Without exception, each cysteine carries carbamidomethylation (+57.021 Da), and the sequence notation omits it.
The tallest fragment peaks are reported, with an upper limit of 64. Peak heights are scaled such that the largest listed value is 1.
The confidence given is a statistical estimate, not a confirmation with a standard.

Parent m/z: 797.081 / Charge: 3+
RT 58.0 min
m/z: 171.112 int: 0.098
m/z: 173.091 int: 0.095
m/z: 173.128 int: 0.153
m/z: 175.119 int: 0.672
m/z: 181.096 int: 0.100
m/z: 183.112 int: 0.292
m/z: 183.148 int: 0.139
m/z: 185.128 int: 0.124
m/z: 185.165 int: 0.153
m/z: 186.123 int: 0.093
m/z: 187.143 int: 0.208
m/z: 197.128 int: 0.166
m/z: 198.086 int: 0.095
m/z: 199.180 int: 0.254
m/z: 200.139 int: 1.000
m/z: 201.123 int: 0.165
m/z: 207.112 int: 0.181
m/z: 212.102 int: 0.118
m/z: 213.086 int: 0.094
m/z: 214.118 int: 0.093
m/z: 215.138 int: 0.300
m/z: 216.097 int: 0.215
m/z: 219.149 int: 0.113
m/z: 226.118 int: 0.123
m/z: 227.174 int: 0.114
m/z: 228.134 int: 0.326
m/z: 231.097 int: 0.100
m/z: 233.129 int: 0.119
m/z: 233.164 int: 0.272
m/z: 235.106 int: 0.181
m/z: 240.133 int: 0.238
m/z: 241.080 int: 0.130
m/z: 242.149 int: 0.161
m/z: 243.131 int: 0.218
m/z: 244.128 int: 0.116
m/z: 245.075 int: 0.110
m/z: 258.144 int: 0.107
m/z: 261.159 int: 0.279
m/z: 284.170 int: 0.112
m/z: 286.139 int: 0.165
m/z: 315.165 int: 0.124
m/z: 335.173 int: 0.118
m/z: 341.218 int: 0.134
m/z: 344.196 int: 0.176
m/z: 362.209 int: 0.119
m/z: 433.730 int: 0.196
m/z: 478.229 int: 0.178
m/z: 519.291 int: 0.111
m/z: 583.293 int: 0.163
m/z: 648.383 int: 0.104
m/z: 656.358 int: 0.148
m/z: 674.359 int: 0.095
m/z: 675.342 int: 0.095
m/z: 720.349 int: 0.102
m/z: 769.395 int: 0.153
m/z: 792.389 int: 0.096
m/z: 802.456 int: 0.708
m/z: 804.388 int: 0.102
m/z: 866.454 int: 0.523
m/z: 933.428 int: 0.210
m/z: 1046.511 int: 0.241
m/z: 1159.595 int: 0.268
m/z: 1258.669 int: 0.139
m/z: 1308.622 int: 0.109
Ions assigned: y2 284.17, y7 769.40, y8 866.45, y8++ 433.73, b2 235.11, b8 792.39, y6-CH4SO 648.38, y8-CH4SO 802.46, a2 207.11
Match: FSTNVSGVYAIGDVIPGPM[+15.9949]LAHK - uncertain
Precursor neutral mass: 2388.221 Da

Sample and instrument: Digestion protease: trypsin. Fragmentation method: HCD.